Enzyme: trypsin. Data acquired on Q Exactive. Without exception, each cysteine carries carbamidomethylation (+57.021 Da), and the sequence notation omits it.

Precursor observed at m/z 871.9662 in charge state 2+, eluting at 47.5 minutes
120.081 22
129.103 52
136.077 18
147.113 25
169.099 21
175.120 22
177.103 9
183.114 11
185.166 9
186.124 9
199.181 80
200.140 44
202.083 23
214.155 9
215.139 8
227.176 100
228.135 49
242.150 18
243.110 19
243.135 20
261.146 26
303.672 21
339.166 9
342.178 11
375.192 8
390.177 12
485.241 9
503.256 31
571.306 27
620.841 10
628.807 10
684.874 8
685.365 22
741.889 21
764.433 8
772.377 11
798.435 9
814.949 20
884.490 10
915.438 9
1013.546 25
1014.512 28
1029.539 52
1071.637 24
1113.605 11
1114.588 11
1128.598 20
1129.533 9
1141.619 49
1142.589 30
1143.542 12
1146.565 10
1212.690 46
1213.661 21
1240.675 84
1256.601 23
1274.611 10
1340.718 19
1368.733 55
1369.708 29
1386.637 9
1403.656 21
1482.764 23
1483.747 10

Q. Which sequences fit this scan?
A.
- LLIEQMREQVQNLE (very strong)

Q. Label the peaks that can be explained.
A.
* 199.181 = a2
* 200.140 = internal QV-CO
* 227.176 = b2
* 228.135 = internal QV
* 243.110 = internal QN
* 243.135 = y2-H2O
* 261.146 = y2
* 342.178 = internal VQN
* 375.192 = y3
* 485.241 = y4-H2O
* 503.256 = y4
* 571.306 = b9^2
* 620.841 = b10^2
* 628.807 = y10-H2O^2
* 684.874 = b11^2
* 741.889 = b12^2
* 798.435 = b13^2
* 884.490 = b7
* 1013.546 = b8
* 1113.605 = a9
* 1129.533 = y9-NH3
* 1141.619 = b9
* 1146.565 = y9
* 1240.675 = b10
* 1256.601 = y10-H2O
* 1274.611 = y10
* 1368.733 = b11
* 1386.637 = y11-NH3
* 1403.656 = y11
* 1482.764 = b12